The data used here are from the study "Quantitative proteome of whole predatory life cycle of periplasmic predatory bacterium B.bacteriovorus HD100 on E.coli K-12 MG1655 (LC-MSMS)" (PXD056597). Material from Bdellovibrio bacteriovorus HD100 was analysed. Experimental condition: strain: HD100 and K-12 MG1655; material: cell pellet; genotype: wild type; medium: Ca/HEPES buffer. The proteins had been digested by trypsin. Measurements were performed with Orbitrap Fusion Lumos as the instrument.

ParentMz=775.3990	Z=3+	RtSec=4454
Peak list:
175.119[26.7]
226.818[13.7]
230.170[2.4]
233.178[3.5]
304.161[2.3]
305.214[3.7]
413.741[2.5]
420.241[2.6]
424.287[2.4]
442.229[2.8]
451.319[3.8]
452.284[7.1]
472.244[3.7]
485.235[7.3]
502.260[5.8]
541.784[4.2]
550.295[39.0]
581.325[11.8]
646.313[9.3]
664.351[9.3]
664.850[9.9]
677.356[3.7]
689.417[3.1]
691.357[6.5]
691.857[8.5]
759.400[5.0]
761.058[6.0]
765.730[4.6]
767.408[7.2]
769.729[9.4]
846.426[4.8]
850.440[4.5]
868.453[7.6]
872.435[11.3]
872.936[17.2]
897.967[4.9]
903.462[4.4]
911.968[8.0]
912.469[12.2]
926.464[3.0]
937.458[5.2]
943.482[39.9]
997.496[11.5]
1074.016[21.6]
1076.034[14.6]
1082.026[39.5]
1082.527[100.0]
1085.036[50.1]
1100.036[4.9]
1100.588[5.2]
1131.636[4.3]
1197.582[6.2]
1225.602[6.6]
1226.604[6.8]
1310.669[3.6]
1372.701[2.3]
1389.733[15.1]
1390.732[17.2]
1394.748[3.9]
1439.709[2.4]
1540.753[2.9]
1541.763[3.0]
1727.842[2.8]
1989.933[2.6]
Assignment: (+304.21)-FEWTEIDRPSLGSPTER 99%
Mods: a TMTpro tag on the N-terminus
Elemental formula: C97[13C]7H159N25[15N]2O33
Calculated mass: 2323.1769 Da
Mass error: -0.7 ppm
Backbone bonds with an ion: 13 of 16
Taxon: Bdellovibrio bacteriovorus
Annotated peaks: 943.482: y_9; 550.295: y_10²⁺; 175.119: y_1; 872.936: y_15²⁺ isotope; 912.469: b_13²⁺ isotope; 581.325: b_2; 997.496: b_5; 872.435: y_15²⁺; 664.850: y_12²⁺ isotope; 769.729: precursor-NH3³⁺; 646.313: y_6; 664.351: y_12²⁺; 691.857: b_8²⁺ isotope; 911.968: b_13²⁺; 868.453: b_4; 485.235: y_4-NH3; 767.408: b_3; 452.284: b_1; 1226.604: b_7 isotope; 1225.602: b_7; 691.357: b_8²⁺; 1197.582: y_11-NH3; 502.260: y_4; 759.400: y_7; 846.426: y_8; 850.440: b_4-H2O; 903.462: b_13-NH3²⁺; 541.784: y_10-NH3²⁺; 305.214: whole tag; 472.244: y_9²⁺; 1310.669: y_12-NH3; 926.464: y_9-NH3; 1541.763: y_14-NH3 isotope; 1540.753: y_14-NH3; 442.229: int(PSLGS); 424.287: a_1; 1439.709: y_13-NH3; 304.161: y_2